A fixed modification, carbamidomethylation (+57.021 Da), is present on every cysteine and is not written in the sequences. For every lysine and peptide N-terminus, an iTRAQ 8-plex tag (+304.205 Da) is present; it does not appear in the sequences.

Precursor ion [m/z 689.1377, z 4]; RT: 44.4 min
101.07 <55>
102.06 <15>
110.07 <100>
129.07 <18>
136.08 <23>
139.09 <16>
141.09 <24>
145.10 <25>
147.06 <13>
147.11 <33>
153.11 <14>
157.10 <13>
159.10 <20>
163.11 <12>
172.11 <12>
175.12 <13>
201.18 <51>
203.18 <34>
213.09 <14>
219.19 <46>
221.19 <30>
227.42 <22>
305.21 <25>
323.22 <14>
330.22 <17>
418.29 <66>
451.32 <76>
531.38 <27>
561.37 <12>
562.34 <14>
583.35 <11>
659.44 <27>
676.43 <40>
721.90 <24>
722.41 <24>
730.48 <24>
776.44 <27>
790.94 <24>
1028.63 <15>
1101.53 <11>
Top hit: LLQALGQHYNHLQEQPQK
Posterior probability: 0.99
Elemental formula: C109[13C]14H197N35[15N]2O34; Calculated monoisotopic mass: 2752.5234 Da; Error: -0.6 ppm; Share of listed intensity explained: 52%; Bond coverage: 9 of 17; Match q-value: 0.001; Observed mass: 2752.522 Da
Annotated peaks: 451.32 = y1 | 676.43 = y3 | 418.29 = b1 | 531.38 = b2 | 659.44 = b3 | 730.48 = b4 | 1028.63 = b7 | 583.35 = b8²⁺ | 721.90 = b10²⁺ | 562.34 = y2-NH3 | 101.07 = imm. Q | 102.06 = imm. E | 110.07 = imm. H | 136.08 = imm. Y | 305.21 = intact tag | 722.41 = b10²⁺ iso1

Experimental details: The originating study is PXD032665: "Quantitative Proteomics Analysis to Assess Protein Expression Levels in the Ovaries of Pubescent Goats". Species: Capra hircus. Sample details: strain: Anhui white goat; material: ovary; itraq mix: prepubertal and pubertal ovaries. enzyme=trypsin. MS instrument: Q Exactive HF.